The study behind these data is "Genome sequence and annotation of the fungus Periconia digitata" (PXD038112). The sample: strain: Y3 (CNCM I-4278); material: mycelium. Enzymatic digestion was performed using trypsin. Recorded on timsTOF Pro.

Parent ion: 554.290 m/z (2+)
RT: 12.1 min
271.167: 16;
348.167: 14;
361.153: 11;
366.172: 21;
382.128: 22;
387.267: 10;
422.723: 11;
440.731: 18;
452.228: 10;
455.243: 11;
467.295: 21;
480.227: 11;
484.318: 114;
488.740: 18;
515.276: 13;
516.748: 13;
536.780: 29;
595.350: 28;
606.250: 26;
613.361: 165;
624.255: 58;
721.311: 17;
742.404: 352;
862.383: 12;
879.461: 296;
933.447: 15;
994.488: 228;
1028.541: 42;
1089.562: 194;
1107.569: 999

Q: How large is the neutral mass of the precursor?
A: Subtract 1.00728 from the m/z and multiply the result by 2: 1106.565 Da.

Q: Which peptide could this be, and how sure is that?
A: {"LDHEEPVLR": "confident, 99%"}

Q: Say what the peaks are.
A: p = 1107.57 | y6 = 742.40 | y7 = 879.46 | y8 = 994.49 | y5 = 613.36 | y4 = 484.32 | b5 = 624.26 | y5-H2O = 595.35 | b5-H2O = 606.25 | y4-NH3 = 467.30 | b3 = 366.17 | y8-H2O^2 = 488.74 | b6 = 721.31 | b8 = 933.45 | b3-H2O = 348.17 | b6^2 = 361.15 | y3 = 387.27

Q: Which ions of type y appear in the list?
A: y3, y4, y5, y6, y7 and y8.

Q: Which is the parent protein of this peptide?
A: Nucleotide exchange factor Fes1 domain-containing protein (PDIGIT_LOCUS6782, A0A9W4UE79), residues 102 to 110.